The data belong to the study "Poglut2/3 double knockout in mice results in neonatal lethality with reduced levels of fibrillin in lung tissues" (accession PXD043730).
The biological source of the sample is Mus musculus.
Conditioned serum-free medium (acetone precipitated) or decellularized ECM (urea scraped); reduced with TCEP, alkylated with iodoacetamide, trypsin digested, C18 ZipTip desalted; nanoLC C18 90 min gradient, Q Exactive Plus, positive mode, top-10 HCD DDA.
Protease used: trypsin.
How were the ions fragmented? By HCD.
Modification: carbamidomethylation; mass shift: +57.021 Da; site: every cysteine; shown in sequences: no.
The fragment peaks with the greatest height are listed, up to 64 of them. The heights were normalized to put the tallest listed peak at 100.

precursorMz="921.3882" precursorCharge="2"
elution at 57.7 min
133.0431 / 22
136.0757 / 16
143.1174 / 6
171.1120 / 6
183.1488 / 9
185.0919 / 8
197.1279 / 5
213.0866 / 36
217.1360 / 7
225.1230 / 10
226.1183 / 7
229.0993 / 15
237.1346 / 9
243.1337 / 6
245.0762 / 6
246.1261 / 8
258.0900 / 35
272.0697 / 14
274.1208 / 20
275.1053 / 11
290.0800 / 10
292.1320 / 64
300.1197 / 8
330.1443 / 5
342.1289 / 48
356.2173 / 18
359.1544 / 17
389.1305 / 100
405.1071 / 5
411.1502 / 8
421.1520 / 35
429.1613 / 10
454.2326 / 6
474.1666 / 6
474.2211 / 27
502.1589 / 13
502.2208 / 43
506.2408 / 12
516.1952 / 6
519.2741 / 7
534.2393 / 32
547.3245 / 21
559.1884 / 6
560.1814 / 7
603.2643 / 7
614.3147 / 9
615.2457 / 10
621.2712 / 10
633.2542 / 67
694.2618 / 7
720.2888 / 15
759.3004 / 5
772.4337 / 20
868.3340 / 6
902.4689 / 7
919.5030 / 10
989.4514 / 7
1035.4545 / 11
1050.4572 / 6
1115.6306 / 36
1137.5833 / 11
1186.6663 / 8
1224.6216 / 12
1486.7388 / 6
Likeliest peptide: CPMIPCYISSPDECL (prob. 99%)
Modified residues: only the fixed ones | Calculated mass: 1840.7504 Da | Intensity explained: 57% | Cleavages seen: 8 of 14 | From protein: Metalloproteinase inhibitor 2 (Timp2, P25785) | Position in protein: 159-173 | Protein's organism: Mus musculus | Specificity: one end was not made by the enzyme | Residues whose order the peaks leave open: C1-P2, P5-C6, Y7-I8, P11-E13, C14-L15
What each peak is:
| m/z | ion |
|---|---|
| 389.1305 | b3 |
| 633.2542 | y5 |
| 292.1320 | y2 |
| 342.1289 | internal-PDE |
| 502.2208 | b4 |
| 258.0900 | b2 |
| 421.1520 | internal-PCY |
| 534.2393 | internal-IPCY |
| 474.2211 | a4 |
| 133.0431 | a1 |
| 274.1208 | y2-H2O |
| 136.0757 | imm(Y) |
| 720.2888 | y6 |
| 502.1589 | internal-PDEC |
| 1035.4545 | b8 |
| 615.2457 | y5-H2O |
| 429.1613 | internal-SPDE |
| 621.2712 | internal-PCYIS |
| 300.1197 | internal-SPD |
| 405.1071 | internal-DEC |
| 759.3004 | b6 |